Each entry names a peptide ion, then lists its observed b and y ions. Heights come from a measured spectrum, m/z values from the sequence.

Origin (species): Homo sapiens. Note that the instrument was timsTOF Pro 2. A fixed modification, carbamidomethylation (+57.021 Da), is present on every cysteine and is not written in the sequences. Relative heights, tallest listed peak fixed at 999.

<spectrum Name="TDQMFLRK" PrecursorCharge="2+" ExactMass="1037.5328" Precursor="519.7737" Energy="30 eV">
<ions>
<pt mz="303.21" intensity="131" ion="y2"/>
<pt mz="345.14" intensity="271" ion="b3"/>
<pt mz="416.30" intensity="401" ion="y3"/>
<pt mz="476.18" intensity="318" ion="b4"/>
<pt mz="563.37" intensity="565" ion="y4"/>
<pt mz="694.41" intensity="999" ion="y5"/>
<pt mz="822.47" intensity="182" ion="y6"/>
<pt mz="892.43" intensity="103" ion="b7"/>
<pt mz="937.49" intensity="107" ion="y7"/>
</ions>
</spectrum>

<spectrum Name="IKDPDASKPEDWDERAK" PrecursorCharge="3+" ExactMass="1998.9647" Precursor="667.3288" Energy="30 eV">
<ions>
<pt mz="357.21" intensity="375" ion="b3"/>
<pt mz="374.25" intensity="819" ion="y3"/>
<pt mz="460.22" intensity="278" ion="y7(2+)"/>
<pt mz="503.29" intensity="180" ion="y4"/>
<pt mz="573.26" intensity="139" ion="y9(2+)"/>
<pt mz="598.79" intensity="166" ion="b11(2+)"/>
<pt mz="637.31" intensity="375" ion="y10(2+)"/>
<pt mz="716.35" intensity="458" ion="y12(2+)"/>
<pt mz="727.36" intensity="139" ion="b7"/>
<pt mz="773.86" intensity="513" ion="y13(2+)"/>
<pt mz="804.40" intensity="139" ion="y6"/>
<pt mz="813.87" intensity="597" ion="b14(2+)"/>
<pt mz="822.39" intensity="624" ion="y14(2+)"/>
<pt mz="855.46" intensity="860" ion="b8"/>
<pt mz="879.90" intensity="999" ion="y15(2+)"/>
<pt mz="919.43" intensity="166" ion="y7"/>
<pt mz="943.95" intensity="319" ion="y16(2+)"/>
<pt mz="1048.47" intensity="278" ion="y8"/>
<pt mz="1145.52" intensity="694" ion="y9"/>
</ions>
</spectrum>

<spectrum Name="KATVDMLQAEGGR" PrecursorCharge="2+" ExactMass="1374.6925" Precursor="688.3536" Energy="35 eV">
<ions>
<pt mz="400.26" intensity="200" ion="b4"/>
<pt mz="418.20" intensity="440" ion="y4"/>
<pt mz="617.30" intensity="819" ion="y6"/>
<pt mz="730.38" intensity="200" ion="y7"/>
<pt mz="759.41" intensity="719" ion="b7"/>
<pt mz="861.42" intensity="999" ion="y8"/>
<pt mz="976.45" intensity="879" ion="y9"/>
<pt mz="1075.52" intensity="280" ion="y10"/>
<pt mz="1176.57" intensity="200" ion="y11"/>
<pt mz="1247.60" intensity="200" ion="y12"/>
</ions>
</spectrum>

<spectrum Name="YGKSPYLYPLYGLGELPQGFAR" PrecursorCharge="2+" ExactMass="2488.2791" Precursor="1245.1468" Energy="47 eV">
<ions>
<pt mz="349.19" intensity="581" ion="b3"/>
<pt mz="675.36" intensity="999" ion="y6"/>
<pt mz="696.34" intensity="708" ion="b6"/>
<pt mz="788.44" intensity="872" ion="y7"/>
<pt mz="809.42" intensity="436" ion="b7"/>
<pt mz="972.48" intensity="200" ion="b8"/>
<pt mz="974.51" intensity="926" ion="y9"/>
<pt mz="1144.61" intensity="763" ion="y11"/>
<pt mz="1517.81" intensity="799" ion="y14"/>
<pt mz="1680.87" intensity="763" ion="y15"/>
</ions>
</spectrum>

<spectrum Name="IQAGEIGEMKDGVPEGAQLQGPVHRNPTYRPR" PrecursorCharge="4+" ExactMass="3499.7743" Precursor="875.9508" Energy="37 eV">
<ions>
<pt mz="313.19" intensity="697" ion="b3"/>
<pt mz="499.25" intensity="660" ion="b5"/>
<pt mz="529.27" intensity="257" ion="b10(2+)"/>
<pt mz="591.34" intensity="504" ion="y4"/>
<pt mz="612.34" intensity="586" ion="b6"/>
<pt mz="725.39" intensity="394" ion="y12(2+)"/>
<pt mz="845.97" intensity="101" ion="y14(2+)"/>
<pt mz="903.48" intensity="92" ion="y7"/>
<pt mz="929.44" intensity="229" ion="b9"/>
<pt mz="1057.53" intensity="394" ion="b10"/>
<pt mz="1087.07" intensity="458" ion="y19(2+)"/>
<pt mz="1165.12" intensity="999" ion="y21(2+)"/>
<pt mz="1286.68" intensity="229" ion="y23(2+)"/>
<pt mz="1425.70" intensity="330" ion="b14"/>
</ions>
</spectrum>